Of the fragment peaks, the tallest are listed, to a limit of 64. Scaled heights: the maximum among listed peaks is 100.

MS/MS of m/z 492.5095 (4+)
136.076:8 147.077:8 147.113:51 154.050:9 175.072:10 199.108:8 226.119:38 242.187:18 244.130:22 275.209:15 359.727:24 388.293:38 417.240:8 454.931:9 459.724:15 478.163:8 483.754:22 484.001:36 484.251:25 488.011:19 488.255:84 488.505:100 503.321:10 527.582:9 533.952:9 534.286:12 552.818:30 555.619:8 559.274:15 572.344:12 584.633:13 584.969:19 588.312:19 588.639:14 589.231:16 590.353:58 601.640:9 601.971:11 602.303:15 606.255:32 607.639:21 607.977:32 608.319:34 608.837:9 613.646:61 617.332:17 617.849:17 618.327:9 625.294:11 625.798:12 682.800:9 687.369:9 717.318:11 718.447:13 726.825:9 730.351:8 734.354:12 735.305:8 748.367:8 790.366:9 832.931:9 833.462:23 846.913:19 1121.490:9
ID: KSSGMDKESALDKSDLKK
Reliability: secure
Elemental formula: C81H143N23O31S | Precursor error: +2.4 ppm | Source protein: Zinc finger protein 148 (ZNF148, Q9UQR1) | Species: Homo sapiens
Interpreted peaks: 147.077 = int SS-CO; 147.113 = y1; 175.072 = int SS; 199.108 = b2-NH3; 242.187 = int LK; 244.130 = int DK; 275.209 = y2; 359.727 = y6 2+; 388.293 = y3; 417.240 = y7 2+; 488.011 = parent-H2O 4+; 488.255 = parent-NH3 4+; 488.505 = parent-NH3 4+ 13C; 503.321 = y4; 552.818 = y10 2+; 555.619 = y15 3+; 559.274 = b11-NH3 2+; 572.344 = y5-H2O; 584.633 = y16 3+; 584.969 = y16 3+ 13C; 589.231 = b6-NH3; 590.353 = y5; 606.255 = b6; 607.639 = b17 3+; 607.977 = b17 3+ 13C; 613.646 = y17 3+; 617.332 = y11 2+; 625.294 = b12 2+; 625.798 = b12 2+ 13C; 717.318 = b7-NH3; 718.447 = y6; 734.354 = b7; 790.366 = b15 2+; 832.931 = y15 2+; 833.462 = y7; 846.913 = b16 2+

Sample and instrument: The sample is from Homo sapiens. Conditions of this sample: treatment: SP1 motif DNA; method: label-free; reduction/alkylation: TCEP and MMTS. Digest: trypsin. Fragmented using HCD.